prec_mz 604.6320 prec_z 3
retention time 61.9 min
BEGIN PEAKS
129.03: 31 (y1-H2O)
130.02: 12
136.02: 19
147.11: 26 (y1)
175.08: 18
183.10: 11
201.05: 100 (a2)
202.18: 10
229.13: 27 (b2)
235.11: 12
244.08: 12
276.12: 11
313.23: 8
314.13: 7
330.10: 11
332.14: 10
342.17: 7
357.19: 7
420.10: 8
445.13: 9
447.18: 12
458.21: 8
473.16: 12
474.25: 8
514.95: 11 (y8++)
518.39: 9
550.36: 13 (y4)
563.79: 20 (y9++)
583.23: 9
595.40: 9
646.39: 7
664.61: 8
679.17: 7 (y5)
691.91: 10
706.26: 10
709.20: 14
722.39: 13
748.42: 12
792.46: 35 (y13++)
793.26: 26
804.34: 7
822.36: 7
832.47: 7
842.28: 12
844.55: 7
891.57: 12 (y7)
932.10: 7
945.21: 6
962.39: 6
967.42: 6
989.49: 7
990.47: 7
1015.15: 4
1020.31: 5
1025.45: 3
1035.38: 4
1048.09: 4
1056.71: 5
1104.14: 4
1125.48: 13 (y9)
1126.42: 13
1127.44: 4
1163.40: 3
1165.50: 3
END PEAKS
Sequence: DLAEEEPHLVEQFQK
Chance of being right: 0.99
Alternatives: none found
Intensity explained: 39%; Bond coverage: 7 of 14; From protein: Peroxisomal biogenesis factor 19 (pex19.S, Q5PPS3); Protein positions: 80-94; Organism: Xenopus laevis; Order not fixed by the main ion series: D1-L2, A3-E6, L9-V10, Q12-Q14

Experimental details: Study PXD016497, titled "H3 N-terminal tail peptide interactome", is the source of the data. The specimen is from Xenopus laevis. Sample conditions: material: egg extract; extract: biotinylated H3.3 N-terminal tail peptide pull-down, streptavidin beads. Enzyme used for proteolysis: trypsin. Spectra were acquired by HCD fragmentation; the instrument was Orbitrap Fusion. Fragment masses are of low resolution, good to about 0.5 m/z.